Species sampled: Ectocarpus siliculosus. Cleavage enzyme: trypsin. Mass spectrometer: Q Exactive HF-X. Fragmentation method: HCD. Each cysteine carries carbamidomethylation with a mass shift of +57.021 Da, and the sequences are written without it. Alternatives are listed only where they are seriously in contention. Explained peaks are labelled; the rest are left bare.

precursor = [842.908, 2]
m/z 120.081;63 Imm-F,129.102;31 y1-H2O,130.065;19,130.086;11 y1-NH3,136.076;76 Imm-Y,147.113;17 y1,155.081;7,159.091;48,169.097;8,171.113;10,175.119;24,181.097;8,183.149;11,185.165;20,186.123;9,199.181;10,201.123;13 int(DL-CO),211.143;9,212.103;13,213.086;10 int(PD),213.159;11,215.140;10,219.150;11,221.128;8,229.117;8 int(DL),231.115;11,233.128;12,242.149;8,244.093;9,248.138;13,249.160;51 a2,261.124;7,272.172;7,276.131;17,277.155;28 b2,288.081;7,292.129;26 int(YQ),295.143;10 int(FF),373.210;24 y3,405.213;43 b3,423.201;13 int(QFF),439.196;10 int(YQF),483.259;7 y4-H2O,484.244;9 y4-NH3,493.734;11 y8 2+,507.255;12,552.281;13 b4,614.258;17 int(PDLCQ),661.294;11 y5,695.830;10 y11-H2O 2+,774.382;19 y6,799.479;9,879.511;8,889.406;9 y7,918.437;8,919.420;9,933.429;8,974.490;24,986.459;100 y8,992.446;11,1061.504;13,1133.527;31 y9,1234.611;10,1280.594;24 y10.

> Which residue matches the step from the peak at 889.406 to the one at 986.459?
The separation is 97.053, consistent with proline (P) at residue mass 97.053.

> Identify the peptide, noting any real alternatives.
LYQFFPDLCQPEK (99%)

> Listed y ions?
y1, y3, y5, y6, y7, y8, y9 and y10.

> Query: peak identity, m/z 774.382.
The ion at m/z 774.382 is y6, corresponding to the last 6 residues (LCQPEK), charge 1+.

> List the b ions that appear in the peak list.
b2, b3 and b4.